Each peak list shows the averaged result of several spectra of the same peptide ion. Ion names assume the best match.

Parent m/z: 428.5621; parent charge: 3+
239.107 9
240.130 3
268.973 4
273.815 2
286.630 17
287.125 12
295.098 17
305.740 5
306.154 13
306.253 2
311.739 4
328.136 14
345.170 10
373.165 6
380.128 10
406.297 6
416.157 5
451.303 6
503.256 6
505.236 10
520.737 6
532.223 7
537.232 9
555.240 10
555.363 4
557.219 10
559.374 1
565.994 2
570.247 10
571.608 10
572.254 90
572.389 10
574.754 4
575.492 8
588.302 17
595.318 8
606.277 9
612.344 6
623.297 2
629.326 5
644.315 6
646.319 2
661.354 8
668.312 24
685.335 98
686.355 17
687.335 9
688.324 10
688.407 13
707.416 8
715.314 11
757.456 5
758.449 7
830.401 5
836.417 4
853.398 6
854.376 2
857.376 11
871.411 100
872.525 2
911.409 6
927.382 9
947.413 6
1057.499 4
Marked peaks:
y6: 871.411
y5: 685.335
y4: 572.254
y5-17: 668.312
y4^2: 286.630
y2: 306.154
internal WW-28: 345.170
y7-17^2: 520.737
y6-18: 853.398
internal WW: 373.165
y7: 1057.499
internal WWIH: 623.297
Candidate sequences: {"ILWWIHEMR": 0.99}
Modifications: none
Chemical formula: C62H90N16O12S
Explained intensity: 49%

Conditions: organism=Zea mays. For these spectra the fragmentation method was CID.